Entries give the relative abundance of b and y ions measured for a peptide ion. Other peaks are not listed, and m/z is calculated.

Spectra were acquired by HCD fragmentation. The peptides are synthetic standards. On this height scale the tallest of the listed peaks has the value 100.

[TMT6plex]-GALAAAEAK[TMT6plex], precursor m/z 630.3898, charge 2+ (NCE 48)
287.192,52 (b_1)
358.229,100 (b_2)
376.276,42 (y_1)
447.313,27 (y_2)
471.313,67 (b_3)
542.350,68 (b_4)
576.355,12 (y_3)
613.387,43 (b_5)
647.393,9 (y_4)
684.424,16 (b_6)
718.430,7 (y_5)
789.467,3 (y_6)
813.467,10 (b_7)
884.504,3 (b_8)
902.551,3 (y_7)

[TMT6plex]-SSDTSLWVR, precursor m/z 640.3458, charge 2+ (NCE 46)
175.119,100 (y_1)
274.187,13 (y_2)
317.202,16 (b_1)
404.234,9 (b_2)
460.267,11 (y_3)
519.261,73 (b_3)
573.351,5 (y_4)
620.309,39 (b_4)
660.383,5 (y_5)
707.341,85 (b_5)
761.430,30 (y_6)
820.425,21 (b_6)
876.457,3 (y_7)
963.489,3 (y_8)
1006.504,2 (b_7)

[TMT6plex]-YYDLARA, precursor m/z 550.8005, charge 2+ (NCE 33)
246.156,4 (y_2)
317.193,4 (y_3)
393.234,16 (b_1)
430.277,88 (y_4)
506.277,27 (b_6++)
545.304,5 (y_5)
556.297,7 (b_2)
671.324,100 (b_3)
708.367,12 (y_6)
784.408,27 (b_4)
855.445,19 (b_5)

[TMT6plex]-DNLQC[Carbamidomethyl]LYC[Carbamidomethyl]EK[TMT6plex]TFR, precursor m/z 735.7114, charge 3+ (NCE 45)
175.119,53 (y_1)
322.187,13 (y_2)
345.197,72 (b_1)
390.750,4 (y_4++)
423.235,9 (y_3)
459.240,100 (b_2)
572.324,42 (b_3)
616.818,2 (y_7++)
700.383,38 (b_4)
780.493,3 (y_4)
860.413,15 (b_5)
909.536,3 (y_5)
973.497,4 (b_6)
1069.566,3 (y_6)
1136.561,2 (b_7)
1232.630,4 (y_7)
1505.744,2 (y_9)

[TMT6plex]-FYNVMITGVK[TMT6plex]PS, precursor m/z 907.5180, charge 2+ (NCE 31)
203.103,2 (y_2)
377.239,18 (b_1)
540.302,10 (b_2)
560.361,13 (y_3)
654.345,14 (b_3)
659.429,3 (y_4)
716.450,11 (y_5)
753.413,17 (b_4)
806.470,100 (b_10++)
817.498,18 (y_6)
854.997,3 (b_11++)
884.454,16 (b_5)
930.582,9 (y_7)
997.538,11 (b_6)
1061.623,12 (y_8)
1098.586,6 (b_7)
1155.607,4 (b_8)
1160.691,3 (y_9)
1254.675,7 (b_9)
1274.734,4 (y_10)
1437.797,5 (y_11)

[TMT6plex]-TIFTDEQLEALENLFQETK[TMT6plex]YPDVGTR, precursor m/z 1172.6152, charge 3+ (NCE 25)
175.119,5 (y_1)
331.218,12 (b_1)
333.188,10 (y_3)
432.257,100 (y_4)
444.302,16 (b_2)
591.370,9 (b_3)
633.356,17 (y_9++)
644.336,29 (y_6)
692.418,5 (b_4)
697.878,4 (y_10++)
807.445,35 (b_5)
835.441,7 (y_12++)
891.983,4 (y_13++)
936.488,4 (b_6)
949.004,17 (y_14++)
1064.546,8 (b_7)
1105.586,15 (y_17++)
1170.108,6 (y_18++)
1177.630,5 (b_8)
1265.705,4 (y_9)
1290.679,6 (y_20++)
1306.673,11 (b_9)
1355.223,40 (b_19++)
1377.710,6 (b_10)
1536.772,11 (y_24++)
1542.795,55 (b_22++)
1593.314,9 (y_25++)

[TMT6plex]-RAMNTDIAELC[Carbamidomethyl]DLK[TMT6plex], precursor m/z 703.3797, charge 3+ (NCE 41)
193.639,1 (b_1++)
351.700,2 (b_4++)
376.276,25 (y_1)
386.271,2 (b_1)
402.223,3 (b_5++)
459.737,100 (b_6++)
489.360,24 (y_2)
516.279,11 (b_7++)
551.797,10 (b_8++)
588.349,1 (b_3)
604.387,11 (y_3)
616.319,8 (b_9++)
702.392,2 (b_4)
764.417,12 (y_4)
803.440,1 (b_5)
877.501,5 (y_5)
918.466,23 (b_6)
1006.544,2 (y_6)
1031.551,3 (b_7)
1077.581,2 (y_7)
1102.588,3 (b_8)
1231.630,4 (b_9)

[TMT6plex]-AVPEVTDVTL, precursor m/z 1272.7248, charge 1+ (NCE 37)
233.150,1 (y_2)
301.207,100 (b_1)
400.276,77 (b_2)
497.328,2 (b_3)
626.371,25 (b_4)
725.440,6 (b_5)
826.487,2 (b_6)
941.514,16 (b_7)
1040.583,2 (b_8)

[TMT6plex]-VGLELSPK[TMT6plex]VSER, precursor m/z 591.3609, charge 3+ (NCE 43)
175.119,100 (y_1)
304.162,7 (y_2)
329.239,40 (b_1)
386.260,68 (b_2)
391.194,14 (y_3)
472.790,18 (y_6++)
490.262,11 (y_4)
499.344,54 (b_3)
516.306,10 (y_7++)
572.848,13 (y_8++)
628.387,98 (b_4)
637.369,4 (y_9++)
641.910,13 (b_8++)
691.445,3 (b_9++)
693.911,3 (y_10++)
722.422,19 (y_11++)
734.961,2 (b_10++)
741.471,25 (b_5)
799.482,11 (b_11++)
828.503,18 (b_6)
847.520,2 (y_5)
944.573,17 (y_6)
1031.605,11 (y_7)
1144.689,6 (y_8)
1273.731,5 (y_9)
1386.815,4 (y_10)
1443.837,5 (y_11)

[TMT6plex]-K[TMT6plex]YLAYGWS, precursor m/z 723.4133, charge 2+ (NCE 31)
292.129,13 (y_2)
349.151,2 (y_3)
467.810,58 (b_4++)
512.214,2 (y_4)
549.342,56 (b_5++)
577.852,100 (b_6++)
587.428,9 (b_1)
670.892,46 (b_7++)
750.491,6 (b_2)
863.576,9 (b_3)
934.613,13 (b_4)
1097.676,7 (b_5)
1154.697,13 (b_6)

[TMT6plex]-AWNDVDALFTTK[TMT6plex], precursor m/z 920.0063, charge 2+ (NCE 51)
301.207,100 (b_1)
376.276,27 (y_1)
477.323,18 (y_2)
487.287,21 (b_2)
578.371,11 (y_3)
601.330,22 (b_3)
716.357,85 (b_4)
725.440,5 (y_4)
815.425,9 (b_5)
930.452,73 (b_6)
1001.489,8 (b_7)